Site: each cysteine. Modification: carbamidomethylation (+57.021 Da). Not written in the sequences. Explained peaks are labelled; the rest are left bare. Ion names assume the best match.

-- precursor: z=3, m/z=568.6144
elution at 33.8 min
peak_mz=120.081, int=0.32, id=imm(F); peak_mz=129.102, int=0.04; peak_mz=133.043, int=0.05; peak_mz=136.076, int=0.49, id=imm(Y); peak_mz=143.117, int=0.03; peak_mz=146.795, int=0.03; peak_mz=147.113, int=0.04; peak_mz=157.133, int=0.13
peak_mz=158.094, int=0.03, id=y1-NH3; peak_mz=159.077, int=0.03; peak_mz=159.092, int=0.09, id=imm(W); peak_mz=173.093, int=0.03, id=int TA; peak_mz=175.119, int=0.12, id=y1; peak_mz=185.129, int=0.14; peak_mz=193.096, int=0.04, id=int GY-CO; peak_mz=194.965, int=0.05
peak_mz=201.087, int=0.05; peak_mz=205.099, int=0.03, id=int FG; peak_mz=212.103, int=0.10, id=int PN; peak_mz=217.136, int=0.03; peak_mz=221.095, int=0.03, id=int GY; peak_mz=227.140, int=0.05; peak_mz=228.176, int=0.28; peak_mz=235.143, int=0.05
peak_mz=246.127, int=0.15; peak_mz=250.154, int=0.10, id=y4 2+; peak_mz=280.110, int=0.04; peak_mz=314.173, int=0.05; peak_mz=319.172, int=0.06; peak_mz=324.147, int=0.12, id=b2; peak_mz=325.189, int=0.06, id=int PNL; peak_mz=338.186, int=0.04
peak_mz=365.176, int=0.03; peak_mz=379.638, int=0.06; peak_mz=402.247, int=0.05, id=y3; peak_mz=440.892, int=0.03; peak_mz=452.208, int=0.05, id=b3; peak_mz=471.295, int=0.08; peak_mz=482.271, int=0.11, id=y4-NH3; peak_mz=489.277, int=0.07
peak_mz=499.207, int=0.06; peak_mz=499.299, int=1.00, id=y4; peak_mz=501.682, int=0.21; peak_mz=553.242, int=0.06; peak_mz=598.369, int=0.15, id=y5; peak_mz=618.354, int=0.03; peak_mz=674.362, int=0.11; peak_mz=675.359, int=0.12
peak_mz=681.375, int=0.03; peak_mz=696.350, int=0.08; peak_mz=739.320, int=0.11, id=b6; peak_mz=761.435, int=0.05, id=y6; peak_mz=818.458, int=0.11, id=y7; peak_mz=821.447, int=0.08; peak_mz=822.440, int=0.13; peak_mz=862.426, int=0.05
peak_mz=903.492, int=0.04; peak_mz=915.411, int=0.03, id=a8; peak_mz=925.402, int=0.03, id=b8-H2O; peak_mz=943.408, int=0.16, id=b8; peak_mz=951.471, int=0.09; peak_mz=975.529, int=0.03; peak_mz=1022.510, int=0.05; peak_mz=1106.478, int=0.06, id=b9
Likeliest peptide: WHQTADFGYVPNLR
Confidence: 0.99
PTMs: none | Elemental formula: C79H110N22O21 | Theoretical neutral mass: 1702.8216 Da | Explained intensity: 56% | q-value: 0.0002 | Taxon: Equus caballus

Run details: The sample was prepared from Equus caballus. Experimental condition: material: seminal plasma. Peptides were produced with trypsin as the protease. Note that the data were acquired on Q Exactive HF with HCD fragmentation.